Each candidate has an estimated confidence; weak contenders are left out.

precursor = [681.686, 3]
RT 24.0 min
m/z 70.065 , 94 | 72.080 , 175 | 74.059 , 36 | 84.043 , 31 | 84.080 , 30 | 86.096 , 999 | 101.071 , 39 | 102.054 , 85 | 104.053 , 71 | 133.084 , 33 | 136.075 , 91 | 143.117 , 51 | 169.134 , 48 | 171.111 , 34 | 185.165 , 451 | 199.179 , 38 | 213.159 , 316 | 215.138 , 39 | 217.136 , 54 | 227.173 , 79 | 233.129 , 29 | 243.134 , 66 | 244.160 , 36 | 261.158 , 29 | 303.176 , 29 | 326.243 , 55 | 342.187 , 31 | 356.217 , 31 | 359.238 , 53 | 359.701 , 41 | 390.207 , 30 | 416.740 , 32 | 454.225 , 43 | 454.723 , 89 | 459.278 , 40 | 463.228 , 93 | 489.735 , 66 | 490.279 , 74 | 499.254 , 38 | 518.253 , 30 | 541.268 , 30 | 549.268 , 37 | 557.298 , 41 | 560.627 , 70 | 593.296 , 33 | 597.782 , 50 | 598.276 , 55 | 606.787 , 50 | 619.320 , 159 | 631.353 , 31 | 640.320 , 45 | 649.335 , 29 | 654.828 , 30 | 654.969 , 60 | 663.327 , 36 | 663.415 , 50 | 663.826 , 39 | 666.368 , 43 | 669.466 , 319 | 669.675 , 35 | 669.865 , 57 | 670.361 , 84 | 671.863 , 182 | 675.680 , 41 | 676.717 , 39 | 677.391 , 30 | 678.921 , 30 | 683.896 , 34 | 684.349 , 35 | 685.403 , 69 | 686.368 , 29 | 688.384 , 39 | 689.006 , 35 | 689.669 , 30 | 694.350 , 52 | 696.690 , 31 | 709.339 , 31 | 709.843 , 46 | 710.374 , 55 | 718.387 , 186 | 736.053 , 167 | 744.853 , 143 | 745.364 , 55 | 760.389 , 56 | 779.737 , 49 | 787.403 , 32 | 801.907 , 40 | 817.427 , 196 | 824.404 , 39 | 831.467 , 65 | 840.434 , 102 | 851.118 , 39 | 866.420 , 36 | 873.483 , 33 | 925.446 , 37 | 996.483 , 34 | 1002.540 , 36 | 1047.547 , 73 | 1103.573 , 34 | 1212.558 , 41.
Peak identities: 86.10 = L/I immonium, 718.39 = y6, 72.08 = V immonium, 619.32 = y5, 463.23 = b8++, 136.08 = Y immonium, 102.05 = E immonium, 490.28 = y4, 1047.55 = y9, 104.05 = M immonium, 489.74 = b9-H2O++, 831.47 = y7, 598.28 = b11-NH3++, 359.24 = y3, 694.35 = y13-NH3++, 597.78 = b11-H2O++, 606.79 = b11++, 454.23 = b8-H2O++, 1212.56 = b11, 675.68 = prec-H2O+++, 359.70 = y6++, 824.40 = b7, 663.83 = b12++ 13C, 549.27 = b10++, 925.45 = b8, 663.33 = b12++, 74.06 = T immonium, 996.48 = b9, 84.04 = E-H2O immonium
Ranking:
- VRGYYANTATDIVEMALR (0.99)
Molecular formula: C89H143N25O28S
Share of listed intensity explained: 38%
Bond coverage: 9 of 17
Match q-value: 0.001
Measured neutral mass: 2042.036 Da
Residues whose order the peaks leave open: V1-N7, A16-R18

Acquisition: The proteins were cleaved with trypsin. How were the ions fragmented? By CID.